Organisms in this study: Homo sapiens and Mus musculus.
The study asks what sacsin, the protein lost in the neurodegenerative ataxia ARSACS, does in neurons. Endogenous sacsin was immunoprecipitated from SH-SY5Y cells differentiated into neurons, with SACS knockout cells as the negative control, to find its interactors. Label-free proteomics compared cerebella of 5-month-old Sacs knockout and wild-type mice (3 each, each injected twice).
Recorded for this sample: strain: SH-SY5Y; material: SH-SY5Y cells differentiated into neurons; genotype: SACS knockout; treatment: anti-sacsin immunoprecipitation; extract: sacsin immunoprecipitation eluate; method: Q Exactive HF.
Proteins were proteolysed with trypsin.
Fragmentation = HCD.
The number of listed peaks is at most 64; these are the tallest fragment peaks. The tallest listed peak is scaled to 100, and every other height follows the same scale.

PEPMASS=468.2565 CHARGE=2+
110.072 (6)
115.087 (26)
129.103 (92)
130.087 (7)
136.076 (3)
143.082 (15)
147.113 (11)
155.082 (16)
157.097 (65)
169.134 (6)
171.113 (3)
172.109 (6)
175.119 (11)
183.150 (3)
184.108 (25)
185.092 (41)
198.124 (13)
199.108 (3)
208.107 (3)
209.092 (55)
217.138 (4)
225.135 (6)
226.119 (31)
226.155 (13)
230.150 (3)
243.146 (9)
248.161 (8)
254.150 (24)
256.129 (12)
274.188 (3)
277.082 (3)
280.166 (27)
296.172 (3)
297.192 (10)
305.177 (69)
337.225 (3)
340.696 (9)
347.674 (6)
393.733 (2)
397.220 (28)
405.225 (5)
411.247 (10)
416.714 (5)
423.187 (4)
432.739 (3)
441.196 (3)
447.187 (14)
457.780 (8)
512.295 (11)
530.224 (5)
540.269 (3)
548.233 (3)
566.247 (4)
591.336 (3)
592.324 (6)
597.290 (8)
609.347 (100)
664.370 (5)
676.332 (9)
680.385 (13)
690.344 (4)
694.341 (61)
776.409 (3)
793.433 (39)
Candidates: {"AAP[Oxidation]APTHVR": 0.90}
Formula: C40H66N14O12
Precursor error: -0.0 ppm
Share of listed intensity explained: 37%
Bonds covered: 8 of 8
Annotated peaks: {"y1": 175.119, "y2": 274.188, "y3": 411.247, "y4": 512.295, "y5": 609.347, "y5²⁺": 305.177, "y6": 680.385, "y6²⁺": 340.696, "y7": 793.433, "y7²⁺": 397.220, "y8²⁺": 432.739, "b2": 143.082, "b3": 256.129, "y5-H2O": 591.336, "y5-NH3": 592.324, "y5-H2O²⁺": 296.172, "y7-NH3": 776.409, "a2": 115.087, "Imm-H": 110.072}